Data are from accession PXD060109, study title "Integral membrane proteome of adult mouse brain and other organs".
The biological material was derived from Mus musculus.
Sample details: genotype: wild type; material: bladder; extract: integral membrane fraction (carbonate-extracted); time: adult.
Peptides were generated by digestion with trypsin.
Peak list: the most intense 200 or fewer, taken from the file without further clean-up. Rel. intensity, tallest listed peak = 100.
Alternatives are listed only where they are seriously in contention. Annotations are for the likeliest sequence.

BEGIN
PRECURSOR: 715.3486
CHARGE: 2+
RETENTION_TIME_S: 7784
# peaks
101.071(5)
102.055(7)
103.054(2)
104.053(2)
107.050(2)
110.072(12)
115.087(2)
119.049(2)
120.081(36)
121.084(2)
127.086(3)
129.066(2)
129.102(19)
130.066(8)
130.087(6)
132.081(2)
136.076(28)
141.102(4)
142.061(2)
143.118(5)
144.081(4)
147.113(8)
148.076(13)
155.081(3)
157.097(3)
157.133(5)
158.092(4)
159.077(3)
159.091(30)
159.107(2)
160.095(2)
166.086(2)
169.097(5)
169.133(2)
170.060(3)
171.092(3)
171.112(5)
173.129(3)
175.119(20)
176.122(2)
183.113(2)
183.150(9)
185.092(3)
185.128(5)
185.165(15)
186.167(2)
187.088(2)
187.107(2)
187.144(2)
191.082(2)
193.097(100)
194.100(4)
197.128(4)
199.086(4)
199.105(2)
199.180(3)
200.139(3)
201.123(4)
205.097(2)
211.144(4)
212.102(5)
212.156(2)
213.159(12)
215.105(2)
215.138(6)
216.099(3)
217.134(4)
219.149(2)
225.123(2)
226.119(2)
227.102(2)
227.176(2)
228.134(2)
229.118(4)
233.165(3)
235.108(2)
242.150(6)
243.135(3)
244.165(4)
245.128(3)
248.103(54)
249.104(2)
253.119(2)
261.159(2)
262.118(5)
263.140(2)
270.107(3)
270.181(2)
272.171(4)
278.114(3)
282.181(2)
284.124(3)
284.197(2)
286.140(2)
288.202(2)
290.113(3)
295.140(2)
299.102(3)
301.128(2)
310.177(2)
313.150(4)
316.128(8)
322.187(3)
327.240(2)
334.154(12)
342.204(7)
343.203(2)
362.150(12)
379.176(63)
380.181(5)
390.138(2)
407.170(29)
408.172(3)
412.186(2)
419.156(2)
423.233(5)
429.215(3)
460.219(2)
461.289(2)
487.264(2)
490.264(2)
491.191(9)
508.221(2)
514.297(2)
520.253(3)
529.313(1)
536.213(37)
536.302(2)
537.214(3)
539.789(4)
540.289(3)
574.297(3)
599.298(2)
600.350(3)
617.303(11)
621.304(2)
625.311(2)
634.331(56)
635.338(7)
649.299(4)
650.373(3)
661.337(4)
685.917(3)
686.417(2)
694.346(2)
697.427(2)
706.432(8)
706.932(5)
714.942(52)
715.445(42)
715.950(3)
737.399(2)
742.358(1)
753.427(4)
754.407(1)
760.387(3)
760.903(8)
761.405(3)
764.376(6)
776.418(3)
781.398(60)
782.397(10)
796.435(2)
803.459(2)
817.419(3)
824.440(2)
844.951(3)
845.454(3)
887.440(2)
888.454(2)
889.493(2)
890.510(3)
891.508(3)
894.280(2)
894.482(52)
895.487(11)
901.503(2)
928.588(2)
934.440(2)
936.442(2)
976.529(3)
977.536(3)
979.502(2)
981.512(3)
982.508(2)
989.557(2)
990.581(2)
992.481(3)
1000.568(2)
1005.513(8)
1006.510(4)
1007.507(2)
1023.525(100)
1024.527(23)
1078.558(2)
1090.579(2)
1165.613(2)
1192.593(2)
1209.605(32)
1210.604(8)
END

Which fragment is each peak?
y1: 175.119
y2: 322.187
y3: 423.233
y5: 634.331
y6: 781.398
y7: 894.482
y8: 1023.525
y9: 1209.605
b2: 407.170
b3: 536.213
b4: 649.299
y1-NH3: 158.092
y4-NH3: 520.253
y5-NH3: 617.303
y6-NH3: 764.376
y8-H2O: 1005.513
a1: 193.097
a2: 379.176
a3: 508.221
a4: 621.304
PN internal: 212.102
EI-CO internal: 215.138
NT internal: 216.099
FP-CO internal: 217.134
EI-H2O internal: 225.123
IF-CO internal: 233.165
EI internal: 243.135
FP internal: 245.128
IF internal: 261.159
PNT-H2O internal: 295.140
PNT internal: 313.150
WE internal: 316.128
WEI internal: 429.215
FPNT internal: 460.219
imm E: 102.055
imm F: 120.081
imm Y: 136.076
imm W: 159.091
imm F M+1: 121.084
imm W M+1: 160.095
y1 M+1: 176.122
a1 M+1: 194.100
a2 M+1: 380.181
b2 M+1: 408.172
b3 M+1: 537.214
y5 M+1: 635.338
y6 M+1: 782.397
y7 M+1: 895.487
y8-H2O M+1: 1006.510
y8-H2O M+2: 1007.507
y8 M+1: 1024.527
y9 M+1: 1210.604

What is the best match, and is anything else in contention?
- [Carbamidomethyl]-YWEIFPNTFR (90%)